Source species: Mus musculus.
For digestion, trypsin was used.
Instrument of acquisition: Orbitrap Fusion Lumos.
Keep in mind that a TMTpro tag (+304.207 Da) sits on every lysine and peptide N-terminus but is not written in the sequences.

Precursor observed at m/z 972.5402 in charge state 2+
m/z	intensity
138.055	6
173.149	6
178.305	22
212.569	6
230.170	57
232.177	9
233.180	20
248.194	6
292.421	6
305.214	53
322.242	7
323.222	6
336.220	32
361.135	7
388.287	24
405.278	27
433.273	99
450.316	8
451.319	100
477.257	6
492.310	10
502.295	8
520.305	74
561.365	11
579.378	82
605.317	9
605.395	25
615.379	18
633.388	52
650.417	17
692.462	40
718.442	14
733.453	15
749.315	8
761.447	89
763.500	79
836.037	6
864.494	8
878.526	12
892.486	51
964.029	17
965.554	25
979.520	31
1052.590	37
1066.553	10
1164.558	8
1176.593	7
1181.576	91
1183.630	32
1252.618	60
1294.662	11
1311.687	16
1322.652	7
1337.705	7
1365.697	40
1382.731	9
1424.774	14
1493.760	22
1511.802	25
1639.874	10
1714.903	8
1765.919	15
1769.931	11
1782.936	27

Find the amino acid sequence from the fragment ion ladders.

Precursor: m/z 972.5402; charge: 2+; neutral mass: 1943.066 Da.

y ladder, read from the C-terminal end, beginning with water plus a proton (19.018):
y1 451.319: +432.301 = K(+304.21)
y2 579.378: +128.059 = Q
y3 692.462: +113.084 = L/I
y4 763.500: +71.038 = A
y5 878.526: +115.026 = D
y6 965.554: +87.028 = S
y7 1052.590: +87.036 = S
y8 1183.630: +131.040 = M
y9 1311.687: +128.057 = Q
y10 1424.774: +113.087 = L/I
y11 1511.802: +87.028 = S
Intact peptide (MH+) less the final y ion: 432.27 = Q with the terminal +304.21

With a proton (1.007) as the starting point, the b ladder from the N-terminus reads:
b1 433.273: +432.266 = Q with the terminal +304.21
b2 520.305: +87.032 = S
b3 633.388: +113.083 = L/I
b4 761.447: +128.059 = Q
b5 892.486: +131.039 = M
b6 979.520: +87.034 = S
b7 1066.553: +87.033 = S
b8 1181.576: +115.023 = D
b9 1252.618: +71.042 = A
b10 1365.697: +113.079 = L/I
b11 1493.760: +128.063 = Q
End of the b ladder to MH+ - H2O: 432.30 = K(+304.21)

Result: QSLQMSSDALQK, 1943.064 Da (calculated). Telling L from I takes more than these masses.

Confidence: 99%
Matched peaks:
305.214,cleaved tag
361.135,internal-SSDA
405.278,a1
433.273,b1
451.319,y1
492.310,a2
502.295,b2-H2O
520.305,b2
561.365,y2-H2O
579.378,y2
605.395,a3
615.379,b3-H2O
633.388,b3
692.462,y3
733.453,a4
761.447,b4
763.500,y4
864.494,a5
878.526,y5
892.486,b5
964.029,precursor-NH3++
965.554,y6
979.520,b6
1052.590,y7
1066.553,b7
1164.558,b8-NH3
1181.576,b8
1183.630,y8
1252.618,b9
1294.662,y9-NH3
1311.687,y9
1337.705,a10
1365.697,b10
1424.774,y10
1493.760,b11
1511.802,y11